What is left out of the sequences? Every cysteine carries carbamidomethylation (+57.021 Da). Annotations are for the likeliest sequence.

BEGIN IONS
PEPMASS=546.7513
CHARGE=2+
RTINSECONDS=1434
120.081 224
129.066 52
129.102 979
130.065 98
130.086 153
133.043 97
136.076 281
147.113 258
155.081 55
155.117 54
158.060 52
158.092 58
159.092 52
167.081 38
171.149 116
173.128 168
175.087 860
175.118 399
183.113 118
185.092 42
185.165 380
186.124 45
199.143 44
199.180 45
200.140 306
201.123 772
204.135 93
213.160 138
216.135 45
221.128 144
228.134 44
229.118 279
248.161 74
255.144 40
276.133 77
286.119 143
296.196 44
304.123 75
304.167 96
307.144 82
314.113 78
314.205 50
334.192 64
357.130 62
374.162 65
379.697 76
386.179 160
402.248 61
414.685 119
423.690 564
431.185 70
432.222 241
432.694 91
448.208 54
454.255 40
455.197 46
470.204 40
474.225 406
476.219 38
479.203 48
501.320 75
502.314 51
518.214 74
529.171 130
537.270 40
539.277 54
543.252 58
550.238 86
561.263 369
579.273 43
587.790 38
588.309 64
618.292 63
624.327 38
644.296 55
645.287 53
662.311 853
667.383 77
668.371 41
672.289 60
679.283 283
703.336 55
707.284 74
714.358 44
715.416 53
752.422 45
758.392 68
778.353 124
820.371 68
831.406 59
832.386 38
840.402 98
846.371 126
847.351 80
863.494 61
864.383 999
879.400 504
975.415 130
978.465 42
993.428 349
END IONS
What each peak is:
y1 +R	175.118
y2 +E	304.167
y3 +Q	432.222
y4 +E	561.263
y5 +T	662.311
y6 +W[Oxidation]	864.383
y6++	432.694
y7 +E	993.428
b2 +VE	229.118
b3 +W[Oxidation]	431.185
y1-NH3	158.092
y4-H2O	543.252
y5-H2O	644.296
y5-NH3	645.287
y6-H2O	846.371
y6-NH3	847.351
y6-H2O++	423.690
y7-H2O	975.415
a2	201.123
immonium W	159.092
Peptide matches: {"VEW[Oxidation]TEQER": "probable, 90%"}
Mods: oxidation on W3 | Formula: C46H69N13O18 | Backbone bonds with an ion: 7 of 7 | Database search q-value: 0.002 | Species: Dicentrarchus labrax | Measured neutral mass: 1091.488 Da

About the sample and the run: Species of origin: Dicentrarchus labrax. The sample: material: blood serum. The peptides result from digestion with trypsin. Note that the instrument was Orbitrap Exploris 480.